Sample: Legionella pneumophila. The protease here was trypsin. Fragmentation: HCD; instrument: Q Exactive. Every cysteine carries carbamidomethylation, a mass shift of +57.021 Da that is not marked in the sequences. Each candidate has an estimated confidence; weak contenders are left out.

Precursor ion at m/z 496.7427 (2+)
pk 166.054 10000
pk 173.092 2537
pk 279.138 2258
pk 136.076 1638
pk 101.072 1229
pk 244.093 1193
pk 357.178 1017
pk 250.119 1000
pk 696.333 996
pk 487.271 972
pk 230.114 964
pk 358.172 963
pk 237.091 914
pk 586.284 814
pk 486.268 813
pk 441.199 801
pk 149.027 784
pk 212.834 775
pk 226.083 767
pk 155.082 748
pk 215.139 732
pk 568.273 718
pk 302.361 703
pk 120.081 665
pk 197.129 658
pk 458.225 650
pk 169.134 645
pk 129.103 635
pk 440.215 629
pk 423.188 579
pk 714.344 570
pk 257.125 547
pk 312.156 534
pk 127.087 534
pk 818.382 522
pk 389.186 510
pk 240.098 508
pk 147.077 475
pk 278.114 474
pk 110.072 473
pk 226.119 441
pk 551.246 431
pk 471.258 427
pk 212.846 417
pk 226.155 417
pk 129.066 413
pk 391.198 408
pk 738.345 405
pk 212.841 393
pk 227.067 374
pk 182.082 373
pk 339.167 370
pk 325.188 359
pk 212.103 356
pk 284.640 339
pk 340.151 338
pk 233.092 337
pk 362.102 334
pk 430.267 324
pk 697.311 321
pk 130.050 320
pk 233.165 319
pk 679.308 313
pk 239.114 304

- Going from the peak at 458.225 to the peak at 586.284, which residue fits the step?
  The spacing of 128.059 matches glutamine (Q), whose residue mass is 128.059.

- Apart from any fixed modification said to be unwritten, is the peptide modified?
  Yes; oxidation on M8.

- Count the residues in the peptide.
  The peptide is 8 residues long.

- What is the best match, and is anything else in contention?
  QDITQQIM[Oxidation]
Certainty: 0.99

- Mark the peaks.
  166.054: y1, 279.138: y2, 244.093: b2, 357.178: b3, 458.225: b4, 586.284: b5, 714.344: b6, 215.139: y2-64, 389.186: y3-18, 471.258: y4-64, 226.083: b2-18, 227.067: b2-17, 339.167: b3-18, 340.151: b3-17, 440.215: b4-18, 441.199: b4-17, 568.273: b5-18, 696.333: b6-18, 697.311: b6-17, 101.072: a1, 212.103: int(TQ-18), 230.114: int(TQ), 257.125: int(QQ), 358.172: int(TQQ)

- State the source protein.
  NADH-quinone oxidoreductase subunit J (O6C86_04675, A0AAP3HCY4), residues 196 to 203 (other genes whose proteins hold it: 5).

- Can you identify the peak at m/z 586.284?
  Assignment for m/z 586.284: b5, i.e. the first 5 residues (QDITQ), charge 1+.

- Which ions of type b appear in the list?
  b2, b3, b4, b5 and b6.